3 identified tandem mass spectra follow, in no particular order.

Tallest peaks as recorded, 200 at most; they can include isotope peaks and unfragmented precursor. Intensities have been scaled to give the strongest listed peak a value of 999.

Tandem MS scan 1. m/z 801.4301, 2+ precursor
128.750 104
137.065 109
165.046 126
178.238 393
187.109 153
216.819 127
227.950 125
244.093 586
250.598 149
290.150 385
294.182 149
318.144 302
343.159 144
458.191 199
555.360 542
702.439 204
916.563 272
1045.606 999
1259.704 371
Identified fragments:
| m/z | ion |
|---|---|
| 187.109 | a2 |
| 244.093 | int QD |
| 343.159 | b3 |
| 458.191 | b4 |
| 555.360 | y5 |
| 702.439 | y6 |
| 916.563 | y8 |
| 1045.606 | y9 |
| 1259.704 | y11 |
Best candidate: DVQDVETLFPGLLR
Match probability: 0.90
PTMs: none
Calculated monoisotopic mass: 1600.8461 Da
Share of listed intensity explained: 64%
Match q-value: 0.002
Protein match: Inorganic pyrophosphatase (LOC113500459, A0A7E5W8Q6)

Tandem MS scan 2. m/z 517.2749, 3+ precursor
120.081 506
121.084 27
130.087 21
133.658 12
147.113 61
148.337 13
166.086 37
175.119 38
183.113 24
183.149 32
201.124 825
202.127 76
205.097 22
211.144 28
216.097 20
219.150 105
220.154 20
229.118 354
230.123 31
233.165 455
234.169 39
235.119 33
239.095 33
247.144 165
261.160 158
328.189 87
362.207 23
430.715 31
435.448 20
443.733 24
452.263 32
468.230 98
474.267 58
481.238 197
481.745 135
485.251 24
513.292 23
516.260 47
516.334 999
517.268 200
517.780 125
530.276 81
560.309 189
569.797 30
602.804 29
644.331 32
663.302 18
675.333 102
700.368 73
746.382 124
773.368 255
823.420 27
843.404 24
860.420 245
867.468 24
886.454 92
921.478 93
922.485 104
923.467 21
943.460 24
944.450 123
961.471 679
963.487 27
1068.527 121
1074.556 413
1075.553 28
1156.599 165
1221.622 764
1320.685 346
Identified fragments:
| m/z | ion |
|---|---|
| 120.081 | imm. F |
| 121.084 | imm. F isotope |
| 130.087 | y1-NH3 |
| 147.113 | y1 |
| 201.124 | a2 |
| 202.127 | a2 isotope |
| 216.097 | int TN |
| 219.150 | int VF-CO |
| 220.154 | int VF-CO isotope |
| 229.118 | b2 |
| 230.123 | b2 isotope |
| 233.165 | int FI-CO |
| 234.169 | int FI-CO isotope |
| 247.144 | int VF |
| 261.160 | int FI |
| 328.189 | b3 |
| 362.207 | int FIT |
| 430.715 | y7++ |
| 481.238 | y8++ |
| 560.309 | y4 |
| 602.804 | y10-NH3++ |
| 675.333 | y5 |
| 746.382 | y6 |
| 843.404 | y7-NH3 |
| 860.420 | y7 |
| 943.460 | y8-H2O |
| 944.450 | y8-NH3 |
| 961.471 | y8 |
| 1074.556 | y9 |
| 1075.553 | y9 isotope |
| 1221.622 | y10 |
| 1320.685 | y11 |
Best candidate: DLVFITNADQREK isolated at M+1
Match probability: 0.99
PTMs: none
Calculated monoisotopic mass: 1547.7944 Da
Share of listed intensity explained: 66%
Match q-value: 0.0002

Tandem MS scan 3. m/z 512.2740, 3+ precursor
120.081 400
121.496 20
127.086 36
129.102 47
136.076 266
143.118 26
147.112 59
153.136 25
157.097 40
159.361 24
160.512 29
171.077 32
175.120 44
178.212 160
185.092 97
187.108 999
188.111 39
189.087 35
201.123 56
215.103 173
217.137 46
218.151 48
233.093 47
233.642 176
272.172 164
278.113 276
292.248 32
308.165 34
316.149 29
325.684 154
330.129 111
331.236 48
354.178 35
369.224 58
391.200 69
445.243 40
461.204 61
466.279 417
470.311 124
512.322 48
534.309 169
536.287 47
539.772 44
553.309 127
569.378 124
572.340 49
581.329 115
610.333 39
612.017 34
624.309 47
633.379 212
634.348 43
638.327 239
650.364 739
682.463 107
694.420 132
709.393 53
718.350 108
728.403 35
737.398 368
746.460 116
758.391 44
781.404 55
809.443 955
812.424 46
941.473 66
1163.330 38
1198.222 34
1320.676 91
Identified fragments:
| m/z | ion |
|---|---|
| 120.081 | imm. F |
| 175.120 | y1 |
| 233.642 | y4++ |
| 272.172 | y2 |
| 325.684 | y6++ |
| 354.178 | int PGGAA |
| 369.224 | y3 |
| 466.279 | y4 |
| 536.287 | y5-NH3 |
| 553.309 | y5 |
| 610.333 | a9 |
| 638.327 | b9 |
| 650.364 | y6 |
| 737.398 | b10 |
Best candidate: LPGGAAGGGVFPSPPPR isolated at M+1
Match probability: 0.90
PTMs: none
Calculated monoisotopic mass: 1532.8100 Da
Share of listed intensity explained: 34%
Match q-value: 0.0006
Protein match: SUZ RNA-binding domain-containing (LOC113498818, A0A7E5W2B2)

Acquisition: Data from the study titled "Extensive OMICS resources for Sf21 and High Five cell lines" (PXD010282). Species in the dataset: Spodoptera frugiperda and Trichoplusia ni. Cell pellets lysed by sonication in RapiGest, reduced/alkylated, TCA precipitated, LysC/trypsin digested, HLB desalted, offline high-pH RP fractionation into 10 pooled fractions; nanoLC-MS/MS DDA HCD on Orbitrap Fusion Lumos. The digestion used trypsin. Note that fragments of known charge are reported as if singly charged.